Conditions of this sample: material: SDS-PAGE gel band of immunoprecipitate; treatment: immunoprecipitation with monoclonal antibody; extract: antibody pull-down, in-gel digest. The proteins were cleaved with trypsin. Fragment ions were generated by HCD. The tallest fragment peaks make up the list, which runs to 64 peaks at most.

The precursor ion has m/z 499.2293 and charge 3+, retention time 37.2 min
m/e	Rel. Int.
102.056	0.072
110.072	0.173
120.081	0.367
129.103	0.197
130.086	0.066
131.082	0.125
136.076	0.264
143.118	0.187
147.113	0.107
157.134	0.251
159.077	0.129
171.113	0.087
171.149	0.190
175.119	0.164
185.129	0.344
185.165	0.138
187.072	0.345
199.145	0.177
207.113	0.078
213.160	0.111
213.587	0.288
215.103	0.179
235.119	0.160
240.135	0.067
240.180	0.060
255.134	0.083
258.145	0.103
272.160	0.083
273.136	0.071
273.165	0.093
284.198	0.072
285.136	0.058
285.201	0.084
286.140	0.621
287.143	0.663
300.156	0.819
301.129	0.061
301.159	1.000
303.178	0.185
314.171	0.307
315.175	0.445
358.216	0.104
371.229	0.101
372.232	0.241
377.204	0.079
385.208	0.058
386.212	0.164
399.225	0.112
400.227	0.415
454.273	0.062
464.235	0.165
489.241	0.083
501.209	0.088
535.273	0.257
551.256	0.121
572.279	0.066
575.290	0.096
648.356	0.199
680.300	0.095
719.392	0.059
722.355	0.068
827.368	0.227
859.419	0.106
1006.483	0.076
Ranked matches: {"NWEAM(ox)EALASTEK": "90%"}
Molecular formula: C63H98N16O24S | Calculated mass: 1494.6661 Da | Precursor error: +0.0 ppm | Cleavages seen: 8 of 12 | Source protein: Kinectin (KTN1, Q86UP2) | Measured neutral mass: 1494.666 Da | Order not shown by the fragments: N1-W2, E3-A4, M5-E6, T11-E12
Identified fragments: 535.273 (y5) | 648.356 (y6) | 129.103 (y1-H2O) | 464.235 (y4) | 147.113 (y1) | 258.145 (y2-H2O) | 501.209 (b4) | 377.204 (y3) | 102.056 (immonium E) | 273.136 (a2) | 130.086 (y1-NH3) | 301.129 (b2) | 719.392 (y7)